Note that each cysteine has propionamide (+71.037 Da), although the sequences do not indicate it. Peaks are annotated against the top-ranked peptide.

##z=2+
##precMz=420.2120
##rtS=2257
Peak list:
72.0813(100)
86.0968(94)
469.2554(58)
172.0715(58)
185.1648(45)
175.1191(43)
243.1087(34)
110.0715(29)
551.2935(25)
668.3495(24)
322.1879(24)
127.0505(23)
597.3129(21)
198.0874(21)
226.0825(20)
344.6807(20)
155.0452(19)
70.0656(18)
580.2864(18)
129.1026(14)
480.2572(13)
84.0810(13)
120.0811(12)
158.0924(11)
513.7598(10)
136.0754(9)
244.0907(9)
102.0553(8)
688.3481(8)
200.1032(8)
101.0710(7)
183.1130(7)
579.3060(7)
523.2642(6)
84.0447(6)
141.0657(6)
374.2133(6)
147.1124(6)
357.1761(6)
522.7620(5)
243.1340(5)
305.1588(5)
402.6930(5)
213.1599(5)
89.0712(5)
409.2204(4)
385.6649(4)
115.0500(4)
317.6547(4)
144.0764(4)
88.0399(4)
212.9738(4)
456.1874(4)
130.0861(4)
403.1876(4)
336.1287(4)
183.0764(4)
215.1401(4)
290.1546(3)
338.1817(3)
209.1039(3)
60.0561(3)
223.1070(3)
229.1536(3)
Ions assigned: 175.1191 is y1 +R, 322.1879 is y2 +F, 469.2554 is y3 +F, 597.3129 is y4 +Q, 668.3495 is y5 +A, 172.0715 is b2 +GN, 243.1087 is b3 +A, 158.0924 is y1-NH3, 305.1588 is y2-NH3, 579.3060 is y4-H2O, 580.2864 is y4-NH3, 155.0452 is b2-NH3, 226.0825 is b3-NH3, 144.0764 is a2, 84.0447 is Q-NH3 immonium, 101.0710 is Q immonium, 120.0811 is F immonium
Peptide matches:
- GNAQFFR	99%
Molecular formula: C38H54N12O10
Monoisotopic mass: 838.4086 Da
Share of listed intensity explained: 38%
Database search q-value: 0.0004
Order not fixed by the main ion series: G1-N2

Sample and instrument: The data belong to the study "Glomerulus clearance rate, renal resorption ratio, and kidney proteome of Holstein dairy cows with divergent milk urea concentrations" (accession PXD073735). organism=Bos taurus. Experimental condition: strain: German Holstein; material: kidney cortex and medulla; medium: total mixed ration, 15% crude protein. Digestion was done with trypsin. Acquisition instrument: Q Exactive HF.